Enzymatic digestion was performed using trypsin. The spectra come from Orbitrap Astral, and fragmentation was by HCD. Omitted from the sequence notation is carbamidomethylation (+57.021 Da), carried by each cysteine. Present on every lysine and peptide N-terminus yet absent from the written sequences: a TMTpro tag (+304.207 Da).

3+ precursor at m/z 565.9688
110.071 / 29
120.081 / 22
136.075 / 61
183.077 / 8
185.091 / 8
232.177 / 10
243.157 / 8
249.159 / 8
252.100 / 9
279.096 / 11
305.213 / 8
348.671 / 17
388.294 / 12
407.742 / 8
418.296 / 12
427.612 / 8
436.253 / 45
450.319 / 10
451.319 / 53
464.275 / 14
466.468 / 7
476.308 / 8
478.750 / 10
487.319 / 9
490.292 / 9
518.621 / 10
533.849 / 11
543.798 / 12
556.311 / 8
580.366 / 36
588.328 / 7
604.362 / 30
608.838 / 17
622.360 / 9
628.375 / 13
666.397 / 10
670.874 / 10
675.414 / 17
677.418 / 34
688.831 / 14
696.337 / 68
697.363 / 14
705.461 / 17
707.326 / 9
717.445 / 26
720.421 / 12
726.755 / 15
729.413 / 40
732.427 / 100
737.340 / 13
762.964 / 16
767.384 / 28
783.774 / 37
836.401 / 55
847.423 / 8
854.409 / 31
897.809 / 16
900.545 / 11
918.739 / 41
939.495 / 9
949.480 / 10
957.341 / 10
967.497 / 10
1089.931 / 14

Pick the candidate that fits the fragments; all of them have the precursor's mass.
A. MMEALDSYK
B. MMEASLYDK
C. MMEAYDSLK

The answer is MMEASLYDK, option B. Matching the b and y ions to the spectrum gives 4 for A, 7 for B and 4 for C.

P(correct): 99%
Assignments: 696.337 -> b3 | 136.075 -> Y immonium | 836.401 -> b5-H2O | 451.319 -> y1 | 436.253 -> b1 | 729.413 -> y3 | 854.409 -> b5 | 767.384 -> b4 | 949.480 -> b6-H2O | 967.497 -> b6 | 939.495 -> a6 | 556.311 -> y7-H2O²⁺ | 305.213 -> cleaved tag